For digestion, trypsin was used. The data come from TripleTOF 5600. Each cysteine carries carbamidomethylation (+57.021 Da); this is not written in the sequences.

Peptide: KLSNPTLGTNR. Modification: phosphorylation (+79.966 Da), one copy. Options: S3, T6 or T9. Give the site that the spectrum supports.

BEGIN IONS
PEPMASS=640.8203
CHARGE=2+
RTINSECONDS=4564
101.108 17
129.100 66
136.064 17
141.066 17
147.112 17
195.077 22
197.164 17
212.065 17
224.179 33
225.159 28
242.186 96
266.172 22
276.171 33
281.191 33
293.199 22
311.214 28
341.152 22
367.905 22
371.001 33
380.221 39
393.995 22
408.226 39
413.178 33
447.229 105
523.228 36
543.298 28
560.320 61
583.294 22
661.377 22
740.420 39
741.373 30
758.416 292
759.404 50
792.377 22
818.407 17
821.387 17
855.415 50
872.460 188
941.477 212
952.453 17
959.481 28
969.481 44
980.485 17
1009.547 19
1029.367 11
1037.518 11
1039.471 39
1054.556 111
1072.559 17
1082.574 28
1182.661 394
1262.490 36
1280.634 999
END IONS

b4 at 523.228, y7 at 758.416 and y8 at 872.460: consistent with S3, not with T6. Putting the modification on S3 matches y4 at 447.229, y7 at 758.416 and y8 at 872.460; putting it on T9 does not. The site is S3: KLS[Phospho]NPTLGTNR.

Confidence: very high, 99%
Interpreted peaks:
mz,ion
447.229,y4
560.320,y5
758.416,y7
872.460,y8
242.186,b2
523.228,b4
941.477,y9-H3PO4
1054.556,y10-H3PO4
224.179,b2-H2O
225.159,b2-NH3
101.108,a1
1280.634,prec